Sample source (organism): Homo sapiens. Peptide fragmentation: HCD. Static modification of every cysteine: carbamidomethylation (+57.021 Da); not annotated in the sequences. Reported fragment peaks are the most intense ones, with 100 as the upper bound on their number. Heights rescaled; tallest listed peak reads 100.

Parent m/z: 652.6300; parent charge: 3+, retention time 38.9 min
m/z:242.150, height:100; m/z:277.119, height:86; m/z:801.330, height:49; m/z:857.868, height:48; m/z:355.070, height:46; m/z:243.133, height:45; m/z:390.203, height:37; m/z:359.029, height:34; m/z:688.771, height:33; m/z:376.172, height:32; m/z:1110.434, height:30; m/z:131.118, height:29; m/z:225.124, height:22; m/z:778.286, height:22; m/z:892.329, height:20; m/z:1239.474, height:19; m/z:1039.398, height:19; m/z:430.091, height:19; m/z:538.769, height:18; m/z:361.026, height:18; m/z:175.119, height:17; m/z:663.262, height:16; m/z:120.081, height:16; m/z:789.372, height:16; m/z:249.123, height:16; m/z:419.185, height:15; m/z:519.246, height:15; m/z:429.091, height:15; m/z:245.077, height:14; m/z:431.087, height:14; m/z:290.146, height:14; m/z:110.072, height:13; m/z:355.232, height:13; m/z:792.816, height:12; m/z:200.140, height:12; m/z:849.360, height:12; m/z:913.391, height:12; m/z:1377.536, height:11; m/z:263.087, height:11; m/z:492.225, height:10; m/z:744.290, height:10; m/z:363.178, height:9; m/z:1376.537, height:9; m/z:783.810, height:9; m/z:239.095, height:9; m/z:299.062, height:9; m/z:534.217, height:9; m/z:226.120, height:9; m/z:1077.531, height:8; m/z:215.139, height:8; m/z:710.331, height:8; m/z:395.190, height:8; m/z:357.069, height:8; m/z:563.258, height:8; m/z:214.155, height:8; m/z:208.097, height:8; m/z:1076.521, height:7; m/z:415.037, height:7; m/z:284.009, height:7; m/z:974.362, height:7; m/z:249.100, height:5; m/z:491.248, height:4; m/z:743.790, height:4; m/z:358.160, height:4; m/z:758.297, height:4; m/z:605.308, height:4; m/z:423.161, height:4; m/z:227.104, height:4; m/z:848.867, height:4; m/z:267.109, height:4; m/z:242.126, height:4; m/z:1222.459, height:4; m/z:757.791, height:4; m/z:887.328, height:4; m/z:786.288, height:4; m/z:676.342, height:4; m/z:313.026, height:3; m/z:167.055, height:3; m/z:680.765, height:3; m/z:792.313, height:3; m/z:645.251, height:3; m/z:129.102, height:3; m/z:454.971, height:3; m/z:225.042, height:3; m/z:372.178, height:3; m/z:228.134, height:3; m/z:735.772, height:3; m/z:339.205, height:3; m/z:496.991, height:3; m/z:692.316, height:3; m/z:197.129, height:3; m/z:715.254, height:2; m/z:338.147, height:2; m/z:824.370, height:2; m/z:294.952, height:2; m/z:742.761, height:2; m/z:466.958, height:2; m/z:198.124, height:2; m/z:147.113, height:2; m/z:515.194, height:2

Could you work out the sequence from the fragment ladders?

Precursor m/z = 652.6300, charge = 3+, neutral mass = 1954.868 Da.

y series, read from the C-terminus, starting from water plus a proton (19.018):
y1 175.119: +156.101 = R
y2 290.146: +115.027 = D
y3 419.185: +129.039 = E
y4 534.217: +115.032 = D
y5 663.262: +129.045 = E
y6 778.286: +115.024 = D
y7 892.329: +114.043 = N
y8 1039.398: +147.069 = F
y9 1110.434: +71.036 = A
y10 1239.474: +129.040 = E
y11 1376.537: +137.063 = H
Subtract the last y ion from the whole peptide (MH+): 579.34 = residues not identified by this step

In the b series, reading runs from the N-terminus and begins at a proton (1.007):
b2 242.150: +241.143 = possibly L/I + Q
b3 355.232: +113.082 = L/I

From b 355.232, y 1376.537 and the neutral mass: 225.11 = possibly P + Q

That gives [241.143 Da]L[225.11 Da]HEAFNDEDEDR; these steps do not settle the rest. L = Leu or Ile.

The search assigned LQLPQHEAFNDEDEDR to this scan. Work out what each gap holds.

Gap 241.143 -> LQ (241.143)
Gap 225.11 -> PQ (225.111)
The whole peptide comes to 1954.866 Da, against 1954.868 measured.

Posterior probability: 0.99
Assigned peaks: [(242.15, "b2"), (801.33, "y13 2+"), (857.87, "y14 2+"), (688.77, "y11 2+"), (1110.43, "y9"), (225.12, "b2-NH3"), (778.29, "y6"), (892.33, "y7"), (1239.47, "y10"), (1039.40, "y8"), (175.12, "y1"), (663.26, "y5"), (120.08, "imm. F"), (419.19, "y3"), (245.08, "internal DE"), (290.15, "y2"), (110.07, "imm. H"), (355.23, "b3"), (792.82, "y13-NH3 2+"), (849.36, "y14-NH3 2+"), (913.39, "y15-NH3 2+"), (1377.54, "y11 isotope"), (744.29, "y12-NH3 2+"), (363.18, "internal PQH"), (1376.54, "y11"), (534.22, "y4"), (226.12, "internal PQ"), (710.33, "internal PQHEAF"), (563.26, "internal PQHEA"), (214.16, "a2"), (249.10, "internal HE-H2O"), (743.79, "y12-H2O 2+"), (848.87, "y14-H2O 2+"), (267.11, "internal HE"), (1222.46, "y10-NH3"), (645.25, "y5-H2O"), (339.21, "internal QLP"), (338.15, "internal HEA"), (198.12, "internal PQ-CO")]